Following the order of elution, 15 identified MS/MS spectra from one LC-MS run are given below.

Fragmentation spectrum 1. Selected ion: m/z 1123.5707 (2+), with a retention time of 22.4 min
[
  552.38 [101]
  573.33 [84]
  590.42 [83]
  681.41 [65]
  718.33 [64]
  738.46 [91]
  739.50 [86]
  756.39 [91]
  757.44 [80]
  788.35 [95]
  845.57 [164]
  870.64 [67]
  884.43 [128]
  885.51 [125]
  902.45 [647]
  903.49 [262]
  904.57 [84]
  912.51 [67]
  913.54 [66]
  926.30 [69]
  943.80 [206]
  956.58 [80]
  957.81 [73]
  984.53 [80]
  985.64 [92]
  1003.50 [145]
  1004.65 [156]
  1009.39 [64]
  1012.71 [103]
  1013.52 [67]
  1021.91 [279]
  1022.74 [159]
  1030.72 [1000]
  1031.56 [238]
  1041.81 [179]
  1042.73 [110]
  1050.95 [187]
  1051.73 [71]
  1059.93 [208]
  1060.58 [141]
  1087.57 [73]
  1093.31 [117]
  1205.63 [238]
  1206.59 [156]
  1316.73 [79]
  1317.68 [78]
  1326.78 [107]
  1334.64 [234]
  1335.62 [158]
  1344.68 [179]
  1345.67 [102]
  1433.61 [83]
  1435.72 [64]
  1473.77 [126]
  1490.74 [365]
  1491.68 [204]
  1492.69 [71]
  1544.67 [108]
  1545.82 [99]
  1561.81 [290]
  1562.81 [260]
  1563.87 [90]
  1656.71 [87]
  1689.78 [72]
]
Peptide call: ADSSPVKAGVETTTPSKQSNNK (confidence 0.99)
Peak labels: 573.33 y5-NH3, 590.42 y5, 718.33 y6, 738.46 b8-H2O, 756.39 b8, 788.35 y7-NH3, 845.57 y16(2+), 884.43 y8-H2O or a10, 902.45 y8, 903.49 y8+i, 912.51 b10, 943.80 y18(2+), 984.53 b20-H2O(2+), 1003.50 y9, 1030.72 y20(2+), 1087.57 y10-NH3, 1205.63 y11, 1206.59 y11+i, 1334.64 y12, 1335.62 y12+i, 1344.68 b14, 1345.67 b14+i, 1433.61 y13, 1473.77 y14-NH3, 1490.74 y14, 1491.68 y14+i, 1561.81 y15, 1562.81 y15+i, 1656.71 b17, 1689.78 y16

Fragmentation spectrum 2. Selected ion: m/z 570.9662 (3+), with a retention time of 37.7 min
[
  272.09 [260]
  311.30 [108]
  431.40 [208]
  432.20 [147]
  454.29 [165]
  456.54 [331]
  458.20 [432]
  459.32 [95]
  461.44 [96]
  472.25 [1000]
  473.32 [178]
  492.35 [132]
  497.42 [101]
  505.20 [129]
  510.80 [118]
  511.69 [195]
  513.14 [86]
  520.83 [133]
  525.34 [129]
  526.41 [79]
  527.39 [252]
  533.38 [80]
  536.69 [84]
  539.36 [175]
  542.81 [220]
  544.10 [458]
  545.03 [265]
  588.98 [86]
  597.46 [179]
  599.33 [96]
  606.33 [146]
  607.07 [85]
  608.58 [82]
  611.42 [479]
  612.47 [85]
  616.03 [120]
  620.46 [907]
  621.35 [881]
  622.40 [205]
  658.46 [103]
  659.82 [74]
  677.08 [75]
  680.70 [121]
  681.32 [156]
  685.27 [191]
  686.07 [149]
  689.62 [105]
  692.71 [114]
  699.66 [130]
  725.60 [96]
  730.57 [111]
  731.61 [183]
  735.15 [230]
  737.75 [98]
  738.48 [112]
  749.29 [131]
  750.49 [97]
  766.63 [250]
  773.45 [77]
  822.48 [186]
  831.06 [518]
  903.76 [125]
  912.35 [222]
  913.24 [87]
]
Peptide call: AKLHIDEMDSVPTVR (confidence 0.90)
Peak labels: 454.29 y4-H2O, 472.25 y4, 473.32 y4+i, 527.39 b9(2+), 611.42 b11-H2O(2+), 620.46 b11(2+), 658.46 y6, 659.82 b12-H2O(2+), 773.45 y7

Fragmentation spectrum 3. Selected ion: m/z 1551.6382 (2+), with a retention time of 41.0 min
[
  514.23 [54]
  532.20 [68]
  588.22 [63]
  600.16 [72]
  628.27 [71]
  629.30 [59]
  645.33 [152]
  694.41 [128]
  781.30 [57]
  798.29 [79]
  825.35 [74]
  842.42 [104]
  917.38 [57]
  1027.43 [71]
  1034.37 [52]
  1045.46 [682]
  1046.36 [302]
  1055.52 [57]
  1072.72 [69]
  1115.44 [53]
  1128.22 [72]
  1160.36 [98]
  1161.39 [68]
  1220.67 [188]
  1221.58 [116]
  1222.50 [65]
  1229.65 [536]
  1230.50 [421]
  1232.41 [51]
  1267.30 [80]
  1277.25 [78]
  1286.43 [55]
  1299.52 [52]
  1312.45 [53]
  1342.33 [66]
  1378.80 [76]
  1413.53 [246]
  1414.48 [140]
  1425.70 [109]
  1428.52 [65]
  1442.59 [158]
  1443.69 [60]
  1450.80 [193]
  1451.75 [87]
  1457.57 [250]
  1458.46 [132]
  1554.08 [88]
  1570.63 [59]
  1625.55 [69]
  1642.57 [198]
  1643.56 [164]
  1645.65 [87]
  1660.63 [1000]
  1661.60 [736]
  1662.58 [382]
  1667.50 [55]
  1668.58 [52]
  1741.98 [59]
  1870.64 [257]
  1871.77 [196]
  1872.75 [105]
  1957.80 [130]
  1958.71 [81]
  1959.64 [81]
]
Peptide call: SC[Carbamidomethyl]VNAIPDQC[Carbamidomethyl]SPLPC[Carbamidomethyl]NEDGYMSC[Carbamidomethyl]KDGK (confidence 0.90)
Peak labels: 514.23 b5-H2O, 532.20 b5, 628.27 b6-NH3, 645.33 b6, 694.41 y6, 825.35 y7, 1027.43 y9-H2O, 1045.46 y9, 1046.36 y9+i, 1160.36 y10, 1161.39 y10+i, 1220.67 y21-H2O(2+), 1229.65 y21(2+), 1232.41 b11, 1312.45 b12-NH3, 1378.80 y24(2+), 1425.70 b13-NH3, 1442.59 b13, 1443.69 b13+i, 1642.57 y14-H2O, 1660.63 y14, 1661.60 y14+i, 1870.64 y16, 1871.77 y16+i, 1957.80 y17, 1958.71 y17+i

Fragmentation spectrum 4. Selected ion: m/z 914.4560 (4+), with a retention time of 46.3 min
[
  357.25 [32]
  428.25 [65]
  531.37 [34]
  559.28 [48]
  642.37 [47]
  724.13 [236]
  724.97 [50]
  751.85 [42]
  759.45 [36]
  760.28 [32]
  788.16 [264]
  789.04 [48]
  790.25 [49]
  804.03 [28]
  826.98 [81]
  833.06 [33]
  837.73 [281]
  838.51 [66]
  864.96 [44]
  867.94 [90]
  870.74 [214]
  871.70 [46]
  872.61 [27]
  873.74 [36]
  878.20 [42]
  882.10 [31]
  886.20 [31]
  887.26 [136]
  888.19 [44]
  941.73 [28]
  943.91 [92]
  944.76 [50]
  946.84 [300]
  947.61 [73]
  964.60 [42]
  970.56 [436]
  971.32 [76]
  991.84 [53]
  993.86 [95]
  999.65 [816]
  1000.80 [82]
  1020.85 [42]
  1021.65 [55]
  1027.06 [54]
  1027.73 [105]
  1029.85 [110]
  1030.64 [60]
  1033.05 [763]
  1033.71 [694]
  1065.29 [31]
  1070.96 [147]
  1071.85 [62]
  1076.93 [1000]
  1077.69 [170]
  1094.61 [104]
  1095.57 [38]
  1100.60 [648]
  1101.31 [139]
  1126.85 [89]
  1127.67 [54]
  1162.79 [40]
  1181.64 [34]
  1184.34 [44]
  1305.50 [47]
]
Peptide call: LGWAMTSADLNQDGHGDLVVGAPGYSRPGHIHIGR (confidence 0.99)
Peak labels: 357.25 b3, 428.25 b4, 559.28 b5, 642.37 b6-H2O, 724.13 y13(2+), 759.45 y14(2+), 788.16 y15(2+), 837.73 y16(2+), 870.74 y25(3+), 887.26 y17(2+), 943.91 y18(2+), 946.84 y27(3+), 970.56 y28(3+), 999.65 y29(3+), 1029.85 y20(2+), 1033.05 y30(3+), 1076.93 y31(3+), 1100.60 y32(3+), 1126.85 y22(2+), 1184.34 y23(2+)

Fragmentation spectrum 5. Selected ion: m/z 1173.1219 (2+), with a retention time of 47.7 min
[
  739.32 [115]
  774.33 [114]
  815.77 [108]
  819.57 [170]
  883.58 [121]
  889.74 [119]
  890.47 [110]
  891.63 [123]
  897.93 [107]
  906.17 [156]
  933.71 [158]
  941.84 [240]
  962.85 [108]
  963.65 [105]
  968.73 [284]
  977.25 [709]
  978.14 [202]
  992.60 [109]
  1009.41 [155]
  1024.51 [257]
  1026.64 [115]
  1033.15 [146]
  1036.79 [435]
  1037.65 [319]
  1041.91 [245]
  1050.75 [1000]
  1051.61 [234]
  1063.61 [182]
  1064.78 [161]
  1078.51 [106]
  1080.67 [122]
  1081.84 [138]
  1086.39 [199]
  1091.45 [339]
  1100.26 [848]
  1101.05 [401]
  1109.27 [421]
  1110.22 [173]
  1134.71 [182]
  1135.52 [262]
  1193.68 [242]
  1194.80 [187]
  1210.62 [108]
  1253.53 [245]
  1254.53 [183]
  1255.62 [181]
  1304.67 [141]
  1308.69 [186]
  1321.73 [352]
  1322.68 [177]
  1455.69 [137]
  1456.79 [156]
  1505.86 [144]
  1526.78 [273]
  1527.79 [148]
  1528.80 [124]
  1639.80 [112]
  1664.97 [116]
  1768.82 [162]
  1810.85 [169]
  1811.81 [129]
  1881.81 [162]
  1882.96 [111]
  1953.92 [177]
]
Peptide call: KGYTQQLAFRQPSSAFAAFVK (confidence 0.99)
Peak labels: 819.57 b7, 890.47 b8, 906.17 b16(2+), 977.25 b18(2+), 1024.51 y10, 1050.75 b19(2+), 1080.67 y19(2+), 1100.26 b20(2+) or y20-H2O(2+), 1109.27 y20(2+), 1193.68 b10, 1194.80 b10+i, 1304.67 b11-NH3, 1308.69 y12, 1321.73 b11, 1322.68 b11+i, 1455.69 y13, 1456.79 y13+i, 1505.86 b13, 1526.78 y14, 1527.79 y14+i, 1639.80 y15, 1810.85 b16, 1811.81 b16+i

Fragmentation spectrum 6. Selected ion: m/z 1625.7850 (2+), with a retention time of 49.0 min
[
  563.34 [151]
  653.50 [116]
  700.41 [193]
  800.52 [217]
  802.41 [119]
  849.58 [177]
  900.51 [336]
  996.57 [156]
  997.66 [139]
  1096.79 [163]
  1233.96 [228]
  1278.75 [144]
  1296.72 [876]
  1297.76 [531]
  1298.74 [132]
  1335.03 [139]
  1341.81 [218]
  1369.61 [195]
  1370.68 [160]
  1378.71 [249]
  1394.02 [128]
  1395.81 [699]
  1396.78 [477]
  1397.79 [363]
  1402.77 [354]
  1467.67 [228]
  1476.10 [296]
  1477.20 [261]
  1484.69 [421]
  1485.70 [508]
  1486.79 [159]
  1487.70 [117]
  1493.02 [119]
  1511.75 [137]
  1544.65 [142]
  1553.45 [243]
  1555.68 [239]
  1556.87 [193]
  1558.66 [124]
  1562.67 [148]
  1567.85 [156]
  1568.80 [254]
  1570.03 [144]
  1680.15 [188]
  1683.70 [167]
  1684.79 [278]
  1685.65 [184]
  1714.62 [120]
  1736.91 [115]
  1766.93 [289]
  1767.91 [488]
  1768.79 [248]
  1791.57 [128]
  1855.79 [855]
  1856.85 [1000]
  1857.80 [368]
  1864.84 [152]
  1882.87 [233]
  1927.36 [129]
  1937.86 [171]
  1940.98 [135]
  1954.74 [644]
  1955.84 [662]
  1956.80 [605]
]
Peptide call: LESEETMVLEAHDAQGDVPVTVTVHDFPGK (confidence 0.90)
Peak labels: 563.34 y5, 700.41 y6, 802.41 b7-H2O, 900.51 y8, 1278.75 y12-H2O, 1296.72 y12, 1297.76 y12+i, 1369.61 b12, 1370.68 b12+i, 1378.71 y13-NH3, 1395.81 y13, 1396.78 y13+i, 1484.69 b13, 1555.68 b14, 1556.87 b14+i, 1567.85 y15, 1683.70 b15, 1766.93 y17, 1855.79 b17, 1856.85 b17+i, 1937.86 b18-NH3

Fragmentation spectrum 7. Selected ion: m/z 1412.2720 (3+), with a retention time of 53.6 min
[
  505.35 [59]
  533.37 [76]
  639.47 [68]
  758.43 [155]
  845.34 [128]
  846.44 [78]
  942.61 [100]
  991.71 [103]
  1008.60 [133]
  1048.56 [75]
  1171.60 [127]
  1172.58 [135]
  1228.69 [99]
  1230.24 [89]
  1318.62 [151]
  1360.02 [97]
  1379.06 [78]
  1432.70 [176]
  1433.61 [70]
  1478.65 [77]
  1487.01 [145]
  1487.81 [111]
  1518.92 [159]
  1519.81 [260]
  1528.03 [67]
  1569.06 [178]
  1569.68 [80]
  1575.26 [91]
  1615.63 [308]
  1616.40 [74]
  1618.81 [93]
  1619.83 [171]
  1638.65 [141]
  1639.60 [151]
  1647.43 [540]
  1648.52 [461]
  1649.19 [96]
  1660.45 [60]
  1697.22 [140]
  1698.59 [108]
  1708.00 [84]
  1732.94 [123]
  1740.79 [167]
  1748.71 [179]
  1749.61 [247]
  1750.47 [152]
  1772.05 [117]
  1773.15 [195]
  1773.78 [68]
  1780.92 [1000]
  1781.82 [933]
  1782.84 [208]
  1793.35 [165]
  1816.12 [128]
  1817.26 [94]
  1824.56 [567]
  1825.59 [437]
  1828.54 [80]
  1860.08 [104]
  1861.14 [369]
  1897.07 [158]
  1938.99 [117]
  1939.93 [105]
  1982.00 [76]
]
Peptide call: GISTSAASPAVGTVGM[Oxidation]DM[Oxidation]DEDDDFSKWNFYYSPQSSPDK (confidence 0.85)
Peak labels: 533.37 y5, 758.43 y7, 845.34 y8, 846.44 y8+i, 942.61 b11, 1008.60 y9, 1048.56 y17(2+), 1171.60 y10, 1318.62 y11, 1432.70 y12, 1433.61 y12+i, 1518.92 y25(2+), 1618.81 y13, 1647.43 y28(2+), 1780.92 y31(2+) or b19, 1824.56 y32(2+), 1860.08 y33(2+), 1938.99 y35(2+) or b36(2+)

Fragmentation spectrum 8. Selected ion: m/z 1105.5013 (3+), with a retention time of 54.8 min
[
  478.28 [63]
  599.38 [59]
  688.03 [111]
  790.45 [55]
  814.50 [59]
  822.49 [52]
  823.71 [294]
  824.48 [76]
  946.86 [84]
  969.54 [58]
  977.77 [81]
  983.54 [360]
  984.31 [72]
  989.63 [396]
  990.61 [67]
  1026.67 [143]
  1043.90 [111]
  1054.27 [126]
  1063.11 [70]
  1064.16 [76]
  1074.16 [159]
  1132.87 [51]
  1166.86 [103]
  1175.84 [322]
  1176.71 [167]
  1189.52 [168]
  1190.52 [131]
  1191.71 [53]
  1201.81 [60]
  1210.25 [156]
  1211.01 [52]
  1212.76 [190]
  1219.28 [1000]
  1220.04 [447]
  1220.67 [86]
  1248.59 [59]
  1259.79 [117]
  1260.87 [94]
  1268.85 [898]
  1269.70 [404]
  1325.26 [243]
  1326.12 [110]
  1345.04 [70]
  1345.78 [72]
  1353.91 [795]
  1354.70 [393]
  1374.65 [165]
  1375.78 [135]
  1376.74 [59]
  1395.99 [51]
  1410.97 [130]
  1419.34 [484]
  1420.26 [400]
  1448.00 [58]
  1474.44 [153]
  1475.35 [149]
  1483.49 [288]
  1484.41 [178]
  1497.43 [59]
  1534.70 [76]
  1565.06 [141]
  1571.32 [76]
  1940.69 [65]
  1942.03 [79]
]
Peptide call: WYQMGIVSWGEGC[Carbamidomethyl]DRDGKYGFYTHVFR (confidence 0.99)
Peak labels: 478.28 b3, 688.03 y11(2+), 814.50 y13-H2O(2+), 822.49 y6, 823.71 y13(2+), 969.54 y7, 989.63 y16(2+), 1026.67 y8, 1054.27 y17(2+), 1166.86 y19-H2O(2+) or y19-NH3(2+), 1175.84 y19(2+), 1189.52 y9, 1210.25 y20-H2O(2+), 1219.28 y20(2+), 1259.79 y21-H2O(2+), 1268.85 y21(2+), 1325.26 y22(2+), 1353.91 y23(2+), 1374.65 y11, 1375.78 y11+i, 1419.34 y24(2+), 1448.00 b24(2+), 1474.44 y25-H2O(2+) or y25-NH3(2+), 1483.49 y25(2+), 1497.43 b25(2+), 1565.06 y26(2+), 1940.69 b16

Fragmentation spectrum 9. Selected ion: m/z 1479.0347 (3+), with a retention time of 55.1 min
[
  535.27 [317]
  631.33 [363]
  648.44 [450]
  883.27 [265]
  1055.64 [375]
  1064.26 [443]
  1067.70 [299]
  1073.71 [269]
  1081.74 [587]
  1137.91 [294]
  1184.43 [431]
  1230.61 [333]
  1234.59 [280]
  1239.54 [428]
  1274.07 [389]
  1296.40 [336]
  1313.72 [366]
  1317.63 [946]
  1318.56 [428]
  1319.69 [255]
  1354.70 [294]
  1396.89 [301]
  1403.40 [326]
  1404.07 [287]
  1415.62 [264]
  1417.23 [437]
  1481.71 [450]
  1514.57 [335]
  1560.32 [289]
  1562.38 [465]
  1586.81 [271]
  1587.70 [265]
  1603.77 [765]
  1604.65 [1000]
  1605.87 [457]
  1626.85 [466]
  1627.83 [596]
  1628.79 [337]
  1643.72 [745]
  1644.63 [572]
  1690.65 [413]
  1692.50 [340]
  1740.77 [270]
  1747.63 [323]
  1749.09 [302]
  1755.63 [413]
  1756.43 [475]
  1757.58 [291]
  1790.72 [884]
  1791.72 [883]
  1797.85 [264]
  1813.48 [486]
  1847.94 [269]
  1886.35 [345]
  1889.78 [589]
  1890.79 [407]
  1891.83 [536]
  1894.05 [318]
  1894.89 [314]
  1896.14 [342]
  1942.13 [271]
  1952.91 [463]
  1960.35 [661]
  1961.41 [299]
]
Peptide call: INHGILYDEEKYKPFSQVPTGEVFYYSC[Carbamidomethyl]EYNFVSPSK (confidence 0.90)
Peak labels: 535.27 b5, 631.33 b6-NH3, 648.44 b6, 1081.74 b18(2+), 1137.91 y19(2+), 1184.43 b10, 1230.61 y10, 1274.07 b22(2+), 1317.63 y11, 1318.56 y11+i, 1396.89 b24(2+), 1403.40 y35(3+), 1562.38 y26(2+), 1586.81 b13-NH3, 1587.70 b13-NH3+i, 1603.77 b13, 1643.72 y13, 1644.63 y13+i, 1690.65 y28(2+), 1747.63 b29(2+), 1755.63 y29(2+), 1790.72 y14, 1791.72 y14+i, 1847.94 b15, 1886.35 b31(2+), 1889.78 y15, 1890.79 y15+i, 1942.13 y32-H2O(2+), 1960.35 b32(2+)

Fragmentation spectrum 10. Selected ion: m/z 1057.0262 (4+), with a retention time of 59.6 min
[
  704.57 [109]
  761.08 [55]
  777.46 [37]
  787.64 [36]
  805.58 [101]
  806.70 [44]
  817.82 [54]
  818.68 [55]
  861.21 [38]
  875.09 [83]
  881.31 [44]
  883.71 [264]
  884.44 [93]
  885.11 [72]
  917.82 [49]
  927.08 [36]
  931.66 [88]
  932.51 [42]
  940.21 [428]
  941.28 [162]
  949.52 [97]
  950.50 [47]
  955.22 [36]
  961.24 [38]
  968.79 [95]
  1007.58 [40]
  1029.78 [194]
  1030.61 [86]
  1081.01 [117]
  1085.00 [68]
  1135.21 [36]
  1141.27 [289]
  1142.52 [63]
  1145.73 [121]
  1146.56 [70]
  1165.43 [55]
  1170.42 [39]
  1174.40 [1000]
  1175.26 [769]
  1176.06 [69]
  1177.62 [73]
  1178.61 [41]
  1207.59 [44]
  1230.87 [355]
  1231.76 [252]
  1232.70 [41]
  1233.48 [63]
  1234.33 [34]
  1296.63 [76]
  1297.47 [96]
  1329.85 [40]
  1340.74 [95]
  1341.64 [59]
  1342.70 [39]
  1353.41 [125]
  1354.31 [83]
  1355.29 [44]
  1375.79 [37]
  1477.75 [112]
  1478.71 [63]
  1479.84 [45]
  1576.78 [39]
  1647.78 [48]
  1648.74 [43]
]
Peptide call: LKHLIVTPSGC[Carbamidomethyl]GEQNMIGMTPTVIAVHYLDETEQWEK (confidence 0.90)
Peak labels: 704.57 b6, 761.08 b14(2+), 787.64 b7-H2O, 805.58 b7, 806.70 b7+i, 883.71 b16(2+), 940.21 b17(2+), 949.52 y7, 950.50 y7+i, 968.79 b18(2+), 1029.78 y17(2+) or b10-NH3, 1141.27 y30(3+), 1145.73 y19(2+), 1174.40 y20(2+), 1177.62 y9, 1178.61 y9+i, 1230.87 y21(2+), 1340.74 y10, 1341.64 y10+i, 1353.41 y23(2+), 1375.79 b13-NH3, 1477.75 y11, 1478.71 y11+i, 1576.78 y12, 1647.78 y13, 1648.74 y13+i

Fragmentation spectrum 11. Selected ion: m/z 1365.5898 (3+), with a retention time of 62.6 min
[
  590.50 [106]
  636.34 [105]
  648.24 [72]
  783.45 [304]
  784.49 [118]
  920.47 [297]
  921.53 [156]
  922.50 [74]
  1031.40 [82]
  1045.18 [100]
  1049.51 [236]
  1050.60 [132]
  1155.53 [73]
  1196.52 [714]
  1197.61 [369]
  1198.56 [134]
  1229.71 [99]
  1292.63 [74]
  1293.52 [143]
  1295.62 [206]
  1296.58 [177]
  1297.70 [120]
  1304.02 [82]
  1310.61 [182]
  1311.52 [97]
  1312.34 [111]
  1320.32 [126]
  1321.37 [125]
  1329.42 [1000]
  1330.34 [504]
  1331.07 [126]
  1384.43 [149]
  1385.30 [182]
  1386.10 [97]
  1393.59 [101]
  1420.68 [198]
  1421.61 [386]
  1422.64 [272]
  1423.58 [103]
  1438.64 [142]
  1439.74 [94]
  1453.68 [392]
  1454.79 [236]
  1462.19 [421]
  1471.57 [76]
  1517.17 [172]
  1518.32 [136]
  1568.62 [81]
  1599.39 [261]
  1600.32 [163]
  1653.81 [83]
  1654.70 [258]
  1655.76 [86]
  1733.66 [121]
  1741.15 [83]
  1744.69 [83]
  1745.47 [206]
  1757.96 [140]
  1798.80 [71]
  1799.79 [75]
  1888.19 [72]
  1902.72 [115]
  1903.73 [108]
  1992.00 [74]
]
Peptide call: QYWEYQFQHQPSQEEC[Carbamidomethyl]EGSSLSAVFEHFAMMQR (confidence 0.90)
Peak labels: 636.34 y5, 648.24 y10(2+), 783.45 y6, 784.49 y6+i, 920.47 y7, 921.53 y7+i, 1031.40 y8-H2O, 1049.51 y8, 1050.60 y8+i, 1155.53 b8-H2O, 1196.52 y9, 1197.61 y9+i, 1292.63 b9-H2O, 1293.52 b9-NH3, 1295.62 y10, 1296.58 y10+i, 1310.61 b9, 1311.52 b9+i, 1320.32 y23-H2O(2+), 1329.42 y23(2+), 1393.59 y24(2+), 1420.68 b10-H2O, 1421.61 b10-NH3, 1422.64 b10-NH3+i, 1438.64 b10, 1439.74 b10+i, 1453.68 y12, 1454.79 y12+i, 1599.39 y27(2+), 1653.81 y14, 1744.69 y29(2+), 1902.72 y31(2+), 1992.00 b15-NH3

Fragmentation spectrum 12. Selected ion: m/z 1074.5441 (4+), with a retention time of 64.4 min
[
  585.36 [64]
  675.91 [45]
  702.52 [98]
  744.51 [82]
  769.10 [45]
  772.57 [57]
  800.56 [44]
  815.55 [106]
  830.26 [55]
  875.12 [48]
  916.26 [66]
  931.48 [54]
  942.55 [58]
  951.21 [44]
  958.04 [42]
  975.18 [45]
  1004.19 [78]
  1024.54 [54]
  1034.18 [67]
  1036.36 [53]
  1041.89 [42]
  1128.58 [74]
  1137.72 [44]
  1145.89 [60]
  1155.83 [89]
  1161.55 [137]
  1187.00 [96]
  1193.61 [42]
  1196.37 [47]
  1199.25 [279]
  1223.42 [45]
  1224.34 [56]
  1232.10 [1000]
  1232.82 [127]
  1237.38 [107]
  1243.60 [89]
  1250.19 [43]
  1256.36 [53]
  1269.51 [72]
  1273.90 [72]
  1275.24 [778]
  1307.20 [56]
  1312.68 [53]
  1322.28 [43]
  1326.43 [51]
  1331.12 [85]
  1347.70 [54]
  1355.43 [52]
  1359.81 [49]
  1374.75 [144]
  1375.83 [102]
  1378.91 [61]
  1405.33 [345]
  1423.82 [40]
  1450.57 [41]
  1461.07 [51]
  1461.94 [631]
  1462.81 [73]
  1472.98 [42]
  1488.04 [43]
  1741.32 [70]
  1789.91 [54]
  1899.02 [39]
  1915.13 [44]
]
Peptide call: IRAYYENSPQQVFSTEFEVKEYVLPSFEVIVEPTEK (confidence 0.90)
Peak labels: 585.36 y5-H2O, 675.91 b11(2+), 702.52 y6, 744.51 y13(2+), 815.55 y7, 1004.19 y17(2+), 1232.10 b31(3+), 1256.36 y21(2+), 1273.90 b21(2+), 1355.43 b22(2+), 1374.75 y12, 1375.83 y12+i, 1423.82 y24(2+), 1488.04 y13

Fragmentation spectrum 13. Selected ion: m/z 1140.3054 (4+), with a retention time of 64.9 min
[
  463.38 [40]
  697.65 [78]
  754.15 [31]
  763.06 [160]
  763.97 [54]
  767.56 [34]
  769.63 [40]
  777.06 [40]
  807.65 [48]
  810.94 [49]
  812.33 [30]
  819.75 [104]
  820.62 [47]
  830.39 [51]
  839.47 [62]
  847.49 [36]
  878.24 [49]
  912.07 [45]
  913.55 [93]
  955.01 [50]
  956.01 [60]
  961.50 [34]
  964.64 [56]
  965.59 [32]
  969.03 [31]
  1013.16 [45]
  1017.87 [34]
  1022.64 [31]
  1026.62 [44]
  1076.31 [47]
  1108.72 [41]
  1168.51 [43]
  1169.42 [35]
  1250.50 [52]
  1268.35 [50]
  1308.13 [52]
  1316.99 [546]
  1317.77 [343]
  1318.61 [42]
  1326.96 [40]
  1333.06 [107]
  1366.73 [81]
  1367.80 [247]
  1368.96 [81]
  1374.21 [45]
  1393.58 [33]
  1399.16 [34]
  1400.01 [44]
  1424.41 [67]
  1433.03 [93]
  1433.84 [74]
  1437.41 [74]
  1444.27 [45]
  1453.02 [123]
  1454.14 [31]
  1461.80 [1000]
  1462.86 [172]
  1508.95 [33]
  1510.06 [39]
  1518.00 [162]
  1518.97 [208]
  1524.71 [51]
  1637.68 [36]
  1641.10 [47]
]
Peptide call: HLIVTPSGC[Carbamidomethyl]GEQNMIGMTPTVIAVHYLDETEQWEKFGLEK (confidence 0.90)
Peak labels: 463.38 b4, 763.06 b14(2+), 819.75 b15(2+) or y13(2+), 913.55 b17(2+), 1022.64 b10, 1026.62 y16(2+), 1268.35 y21(2+), 1316.99 y22(2+), 1393.58 b13, 1433.03 y24(2+), 1453.02 y25-NH3(2+), 1518.00 y26(2+), 1524.71 b14, 1637.68 b15

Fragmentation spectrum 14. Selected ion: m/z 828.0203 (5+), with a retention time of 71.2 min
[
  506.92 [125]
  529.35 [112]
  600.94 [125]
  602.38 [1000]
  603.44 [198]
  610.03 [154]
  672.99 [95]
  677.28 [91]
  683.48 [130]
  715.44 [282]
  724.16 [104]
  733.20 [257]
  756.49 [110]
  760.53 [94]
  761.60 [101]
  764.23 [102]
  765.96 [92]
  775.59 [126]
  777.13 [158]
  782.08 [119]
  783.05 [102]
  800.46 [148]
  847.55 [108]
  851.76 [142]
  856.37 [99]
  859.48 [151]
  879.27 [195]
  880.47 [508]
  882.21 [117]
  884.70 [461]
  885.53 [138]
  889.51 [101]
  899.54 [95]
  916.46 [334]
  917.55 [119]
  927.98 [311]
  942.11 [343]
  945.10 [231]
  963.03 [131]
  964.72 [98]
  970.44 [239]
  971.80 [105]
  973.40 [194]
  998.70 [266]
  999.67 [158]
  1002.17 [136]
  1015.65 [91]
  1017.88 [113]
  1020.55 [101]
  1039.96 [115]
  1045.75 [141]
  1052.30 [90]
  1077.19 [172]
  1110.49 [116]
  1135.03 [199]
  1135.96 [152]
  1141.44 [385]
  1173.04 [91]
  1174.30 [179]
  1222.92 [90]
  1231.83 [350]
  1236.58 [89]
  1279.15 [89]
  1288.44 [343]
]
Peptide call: NNNEKDM[Oxidation]ALTAFVLISLQEAKDIC[Carbamidomethyl]EEQVNSLPGSITK (confidence 0.90)
Peak labels: 602.38 y6, 603.44 y6+i, 610.03 b11(2+), 683.48 b12(2+), 715.44 y7 or b6, 889.51 b16(2+), 899.54 y9-NH3, 916.46 y9, 917.55 y9+i, 1015.65 y10, 1141.44 y31(3+) or b30(3+), 1174.30 b21(2+), 1231.83 b22(2+), 1288.44 b23(2+)

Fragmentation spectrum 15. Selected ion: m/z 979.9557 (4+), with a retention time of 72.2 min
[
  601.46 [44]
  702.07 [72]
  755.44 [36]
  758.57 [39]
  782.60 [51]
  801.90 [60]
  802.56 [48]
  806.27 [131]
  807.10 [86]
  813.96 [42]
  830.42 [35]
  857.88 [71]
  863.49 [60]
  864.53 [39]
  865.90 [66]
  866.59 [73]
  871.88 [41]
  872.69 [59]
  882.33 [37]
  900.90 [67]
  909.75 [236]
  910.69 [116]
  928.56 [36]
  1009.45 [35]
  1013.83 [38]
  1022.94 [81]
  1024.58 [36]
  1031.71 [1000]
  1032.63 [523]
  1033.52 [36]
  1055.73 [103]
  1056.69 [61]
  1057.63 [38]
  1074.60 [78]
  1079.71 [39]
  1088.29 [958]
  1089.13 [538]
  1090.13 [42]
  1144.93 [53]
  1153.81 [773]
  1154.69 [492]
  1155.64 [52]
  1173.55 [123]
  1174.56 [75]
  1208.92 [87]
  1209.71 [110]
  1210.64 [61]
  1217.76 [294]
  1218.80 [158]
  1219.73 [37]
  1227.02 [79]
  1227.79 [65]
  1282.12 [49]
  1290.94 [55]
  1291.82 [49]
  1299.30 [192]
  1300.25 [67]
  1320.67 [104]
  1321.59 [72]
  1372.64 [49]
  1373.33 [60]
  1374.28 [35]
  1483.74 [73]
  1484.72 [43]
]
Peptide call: VKDMENLEDVFYQMIDESQSLSLC[Carbamidomethyl]GMVWEHRK (confidence 0.90)
Peak labels: 755.44 y5, 806.27 y20-H2O(3+) or b13(2+), 830.42 b7, 909.75 y15(2+) or y22-H2O(3+), 1022.94 y17-H2O(2+) or y17-NH3(2+), 1024.58 y8-H2O, 1031.71 y17(2+), 1074.60 b9, 1088.29 y18(2+), 1153.81 y19(2+), 1173.55 b10, 1174.56 b10+i, 1208.92 y20-H2O(2+) or y20-NH3(2+), 1217.76 y20(2+), 1299.30 y21(2+), 1320.67 b11, 1321.59 b11+i, 1372.64 y22(2+), 1483.74 b12, 1484.72 b12+i

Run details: The biological material was derived from Homo sapiens. Digestion enzyme: trypsin. Fragmentation: CID; instrument: LTQ Orbitrap Velos. MS2 resolution: low (0.5 m/z tolerance).